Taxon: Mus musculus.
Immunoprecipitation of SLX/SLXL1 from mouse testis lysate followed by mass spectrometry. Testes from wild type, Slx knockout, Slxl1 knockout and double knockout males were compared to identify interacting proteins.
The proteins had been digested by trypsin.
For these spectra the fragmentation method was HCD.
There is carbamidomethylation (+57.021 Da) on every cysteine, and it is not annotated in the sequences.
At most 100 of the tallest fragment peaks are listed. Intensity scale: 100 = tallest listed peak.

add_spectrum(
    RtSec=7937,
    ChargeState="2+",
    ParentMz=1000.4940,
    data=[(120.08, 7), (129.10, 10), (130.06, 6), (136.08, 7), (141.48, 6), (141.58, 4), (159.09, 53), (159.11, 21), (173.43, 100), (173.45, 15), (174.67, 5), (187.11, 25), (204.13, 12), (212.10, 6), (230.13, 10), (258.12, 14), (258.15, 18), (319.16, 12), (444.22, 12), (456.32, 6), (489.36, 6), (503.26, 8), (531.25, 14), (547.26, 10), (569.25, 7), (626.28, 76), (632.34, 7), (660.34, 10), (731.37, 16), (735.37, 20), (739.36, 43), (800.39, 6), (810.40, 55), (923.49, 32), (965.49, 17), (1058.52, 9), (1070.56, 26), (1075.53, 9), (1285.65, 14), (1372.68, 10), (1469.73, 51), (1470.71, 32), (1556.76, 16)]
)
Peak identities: {"y2": 204.13, "y3": 319.16, "y5": 569.25, "y6": 626.28, "y7": 739.36, "y8": 810.40, "y9": 923.49, "y10": 1070.56, "y12": 1285.65, "y13": 1372.68, "y14": 1469.73, "y14++": 735.37, "y15": 1556.76, "b2": 187.11, "b3": 258.15, "b4": 444.22, "b5": 531.25, "y1-H2O": 129.10, "a2": 159.11, "a5": 503.26, "internal PSSQFL": 660.34, "immonium F": 120.08, "immonium Y": 136.08, "immonium W": 159.09}
Possible identities:
1. SVAWSPSSQFLAIGSYDGK (99%)
PTMs: none
Chemical formula: C91H134N22O29
Error: +2.4 ppm
Explained intensity: 66%
Bond coverage: 14 of 18
Protein match: WD repeat-containing protein WRAP73 (Wrap73, Q9JM98)
Species: Mus musculus
Neutral mass: 1998.973 Da
Order not fixed by the main ion series: S1-V2, S8-Q9, S15-Y16, G18-K19